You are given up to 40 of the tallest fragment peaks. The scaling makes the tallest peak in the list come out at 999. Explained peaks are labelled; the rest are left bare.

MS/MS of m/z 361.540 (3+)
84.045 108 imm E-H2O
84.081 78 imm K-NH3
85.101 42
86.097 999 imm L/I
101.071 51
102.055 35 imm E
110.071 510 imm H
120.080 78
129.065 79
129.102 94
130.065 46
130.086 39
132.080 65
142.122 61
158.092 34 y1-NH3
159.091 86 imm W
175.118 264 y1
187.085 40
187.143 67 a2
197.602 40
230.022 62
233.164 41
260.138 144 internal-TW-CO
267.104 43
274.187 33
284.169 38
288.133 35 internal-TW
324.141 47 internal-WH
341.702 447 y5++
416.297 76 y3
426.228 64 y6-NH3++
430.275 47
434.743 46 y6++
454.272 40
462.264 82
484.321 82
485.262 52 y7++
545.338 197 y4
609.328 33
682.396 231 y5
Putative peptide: LTWHEIKR
Confidence: 0.99
Could also be: none in contention
Modifications: none
Chemical formula: C50H79N15O12
Backbone bonds with an ion: 6 of 7
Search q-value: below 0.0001
Protein: Putative Nitrite oxidoreductase, alpha subunit (NITMOv2_4028, A0A0K2GIJ0)
Protein's organism: Nitrospira moscoviensis
Neutral mass: 1081.598 Da
Residues whose order the peaks leave open: I6-K7

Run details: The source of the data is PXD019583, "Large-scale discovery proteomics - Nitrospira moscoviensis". Sample origin: Nitrospira moscoviensis. The sample: run type: fraction series; strain: M-1; genome: NZ_CP011801.1; material: cells; medium: NOB mineral salts medium with nitrite; setting: membrane bioreactor, steady state; extract: soluble protein fraction, high pH reversed-phase fractionated; fraction: high pH fraction 6. Digestion was done with trypsin. Spectra were acquired on Q Exactive.